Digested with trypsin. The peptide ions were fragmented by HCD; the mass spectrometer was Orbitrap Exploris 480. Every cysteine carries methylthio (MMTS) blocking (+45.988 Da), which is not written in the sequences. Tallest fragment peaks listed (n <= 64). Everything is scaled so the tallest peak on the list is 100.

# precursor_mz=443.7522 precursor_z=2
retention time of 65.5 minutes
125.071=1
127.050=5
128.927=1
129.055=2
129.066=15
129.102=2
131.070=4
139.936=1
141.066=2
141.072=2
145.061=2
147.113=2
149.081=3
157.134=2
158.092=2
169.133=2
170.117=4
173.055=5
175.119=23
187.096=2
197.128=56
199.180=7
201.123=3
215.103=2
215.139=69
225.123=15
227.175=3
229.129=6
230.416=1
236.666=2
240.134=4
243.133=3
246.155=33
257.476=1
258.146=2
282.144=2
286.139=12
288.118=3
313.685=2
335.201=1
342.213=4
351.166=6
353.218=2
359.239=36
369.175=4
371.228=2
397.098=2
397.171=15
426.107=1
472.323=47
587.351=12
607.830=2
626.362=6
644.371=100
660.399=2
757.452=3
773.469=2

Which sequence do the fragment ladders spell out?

The precursor at m/z 443.7522, charge 2+, has a neutral mass of 885.490 Da.

y ladder from the C-terminus, baseline water + proton = 19.018:
y1 175.119: +156.101 = R
y2 246.155: +71.036 = A
y3 359.239: +113.084 = L/I
y4 472.323: +113.084 = L/I
y5 587.351: +115.028 = D
y6 644.371: +57.020 = G
y7 757.452: +113.081 = L/I
From the final y ion to the full peptide (MH+): 129.05 = E

For the matched peptide, EIGDLIAR, the calculated mass is 885.492 Da. These steps cannot tell L from I.

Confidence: almost certain, 99%
Peak annotations:
145.061,int. GD-CO
158.092,y1-NH3
173.055,int. GD
175.119,y1
199.180,int. LI-CO
215.139,a2
225.123,b2-H2O
227.175,int. LI
229.129,y2-NH3
236.666,y4²⁺
243.133,b2
246.155,y2
282.144,b3-H2O
286.139,int. IGD
313.685,y6-H2O²⁺
342.213,y3-NH3
359.239,y3
397.171,b4-H2O
472.323,y4
587.351,y5
626.362,y6-H2O
644.371,y6
757.452,y7